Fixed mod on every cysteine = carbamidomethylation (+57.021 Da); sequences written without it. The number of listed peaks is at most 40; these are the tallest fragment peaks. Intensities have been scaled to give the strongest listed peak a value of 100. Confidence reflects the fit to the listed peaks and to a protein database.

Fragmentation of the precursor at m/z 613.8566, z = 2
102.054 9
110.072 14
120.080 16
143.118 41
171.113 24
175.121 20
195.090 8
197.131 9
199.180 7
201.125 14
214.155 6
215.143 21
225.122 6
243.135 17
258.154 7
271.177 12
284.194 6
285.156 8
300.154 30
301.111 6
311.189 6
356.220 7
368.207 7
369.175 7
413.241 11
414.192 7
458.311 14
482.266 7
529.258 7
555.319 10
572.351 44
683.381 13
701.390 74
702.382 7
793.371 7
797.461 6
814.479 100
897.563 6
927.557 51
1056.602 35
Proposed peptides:
1. GLELLENGLLR, probability 99%
Chemical formula: C54H95N15O17
Calculated monoisotopic mass: 1225.7030 Da
Error: -3.6 ppm
Share of listed intensity explained: 76%
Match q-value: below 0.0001
Labelled peaks: 102.054 immonium E, 143.118 a2, 171.113 b2, 175.121 y1, 225.122 internal LE-H2O, 243.135 internal LE, 271.177 y2-NH3, 285.156 internal NGL, 300.154 b3, 356.220 internal LEL, 413.241 b4, 458.311 y4, 555.319 y5-NH3, 572.351 y5, 683.381 y6-H2O, 701.390 y6, 797.461 y7-NH3, 814.479 y7, 927.557 y8, 1056.602 y9

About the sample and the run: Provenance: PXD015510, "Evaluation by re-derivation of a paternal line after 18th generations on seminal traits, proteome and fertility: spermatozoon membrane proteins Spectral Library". The sample was taken from Oryctolagus cuniculus cuniculus. Peptides were produced with trypsin as the protease. Spectrometer: TripleTOF 5600.